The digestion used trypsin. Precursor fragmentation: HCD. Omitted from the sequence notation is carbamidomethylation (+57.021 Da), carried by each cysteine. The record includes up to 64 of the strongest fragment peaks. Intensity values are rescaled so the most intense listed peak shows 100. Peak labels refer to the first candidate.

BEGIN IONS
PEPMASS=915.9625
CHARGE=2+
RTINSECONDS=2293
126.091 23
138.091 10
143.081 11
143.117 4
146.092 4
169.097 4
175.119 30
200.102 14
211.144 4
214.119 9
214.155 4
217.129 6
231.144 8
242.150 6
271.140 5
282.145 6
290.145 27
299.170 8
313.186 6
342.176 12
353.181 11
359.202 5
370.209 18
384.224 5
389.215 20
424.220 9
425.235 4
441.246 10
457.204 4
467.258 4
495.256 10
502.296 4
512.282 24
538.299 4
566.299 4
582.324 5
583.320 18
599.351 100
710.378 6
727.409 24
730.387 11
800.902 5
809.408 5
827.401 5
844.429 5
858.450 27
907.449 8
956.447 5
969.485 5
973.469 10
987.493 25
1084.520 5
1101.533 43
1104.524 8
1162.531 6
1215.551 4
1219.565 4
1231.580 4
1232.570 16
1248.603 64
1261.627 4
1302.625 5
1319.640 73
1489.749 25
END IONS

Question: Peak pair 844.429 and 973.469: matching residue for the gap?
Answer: The residue matching the gap of 129.040 is glutamate (E), residue mass 129.043.

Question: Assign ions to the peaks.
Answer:
* 175.119 = y1+ +R
* 290.145 = y2+ +D
* 389.215 = y3+ +V
* 502.296 = y4+ +I
* 599.351 = y5+ +P
* 727.409 = y6+ +Q
* 858.450 = y7+ +M
* 987.493 = y8+ +E
* 1101.533 = y9+ +N
* 1248.603 = y10+ +F
* 1319.640 = y11+ +A
* 1489.749 = y12+ +K[Acetyl]
* 809.408 = y13++ +Q
* 143.081 = b2+ +AA
* 214.119 = b3+ +A
* 342.176 = b4+ +Q
* 512.282 = b5+ +K[Acetyl]
* 583.320 = b6+ +A
* 730.387 = b7+ +F
* 844.429 = b8+ +N
* 973.469 = b9+ +E
* 1232.570 = b11+ +MQ
* 582.324 = y5-NH3+
* 710.378 = y6-NH3+
* 969.485 = y8-H2O+
* 1231.580 = y10-NH3+
* 1302.625 = y11-NH3+
* 495.256 = b5-NH3+
* 827.401 = b8-NH3+
* 956.447 = b9-NH3+
* 1215.551 = b11-NH3+
* 907.449 = precursor-NH3++
* 200.102 = int(AQ)
* 211.144 = int(PI)
* 214.155 = int(K[Acetyl]A-CO)
* 242.150 = int(K[Acetyl]A)
* 271.140 = int(AAQ)
* 299.170 = int(QK[Acetyl])
* 370.209 = int(AQK[Acetyl])
* 441.246 = int(AAQK[Acetyl])
* 126.091 = imm. K(ac)-NH3
* 143.117 = imm. K(ac)

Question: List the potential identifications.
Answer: AAAQK[Acetyl]AFNEMQPIVDR
Assignment confidence: fairly high, 90%
Competing matches: none

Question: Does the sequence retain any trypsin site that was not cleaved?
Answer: No, none.

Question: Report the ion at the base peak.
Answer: Assignment for m/z 599.351: y5+, i.e. the last 5 residues (PIVDR), charge 1+.